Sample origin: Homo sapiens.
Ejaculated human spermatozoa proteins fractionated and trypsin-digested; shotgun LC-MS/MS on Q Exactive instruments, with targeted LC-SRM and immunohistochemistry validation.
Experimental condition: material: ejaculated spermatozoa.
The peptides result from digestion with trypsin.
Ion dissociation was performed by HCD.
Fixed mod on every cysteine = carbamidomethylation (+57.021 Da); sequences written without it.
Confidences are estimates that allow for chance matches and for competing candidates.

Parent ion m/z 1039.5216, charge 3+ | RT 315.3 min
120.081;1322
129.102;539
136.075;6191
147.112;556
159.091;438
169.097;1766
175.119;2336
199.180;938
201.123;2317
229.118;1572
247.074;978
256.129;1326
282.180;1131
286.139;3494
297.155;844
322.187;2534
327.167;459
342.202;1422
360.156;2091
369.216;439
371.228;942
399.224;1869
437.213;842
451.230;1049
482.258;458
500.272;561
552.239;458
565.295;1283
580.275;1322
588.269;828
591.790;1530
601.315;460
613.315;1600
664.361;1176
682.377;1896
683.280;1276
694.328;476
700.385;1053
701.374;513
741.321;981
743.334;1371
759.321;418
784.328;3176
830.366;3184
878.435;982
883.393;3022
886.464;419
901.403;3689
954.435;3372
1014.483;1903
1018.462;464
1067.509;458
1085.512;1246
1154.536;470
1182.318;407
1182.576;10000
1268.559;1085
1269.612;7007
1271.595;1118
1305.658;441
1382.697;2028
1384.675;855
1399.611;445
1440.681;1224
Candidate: DLGLTTVWEDQLSYLLSPALASYEFER, 99%
Modifications: none
Matched intensity: 67%
Bond coverage: 18 of 26
Annotation:
| m/z | ion |
|---|---|
| 120.081 | imm(F) |
| 136.075 | imm(Y) |
| 159.091 | imm(W) |
| 169.097 | int. PA |
| 175.119 | y1 |
| 201.123 | a2 |
| 229.118 | b2 |
| 256.129 | int. SPA |
| 282.180 | int. PAL |
| 286.139 | b3 |
| 371.228 | a4 |
| 399.224 | b4 |
| 451.230 | y3 |
| 482.258 | b5-H2O |
| 500.272 | b5 |
| 580.275 | y4 |
| 591.790 | y10 2+ |
| 601.315 | b6 |
| 682.377 | b7-H2O |
| 700.385 | b7 |
| 743.334 | y5 |
| 830.366 | y6 |
| 883.393 | y7-H2O |
| 886.464 | b8 |
| 901.403 | y7 |
| 1014.483 | y8 |
| 1067.509 | y9-H2O |
| 1085.512 | y9 |
| 1182.576 | y10 |
| 1269.612 | y11 |
| 1382.697 | y12 |
| 1440.681 | b13-H2O |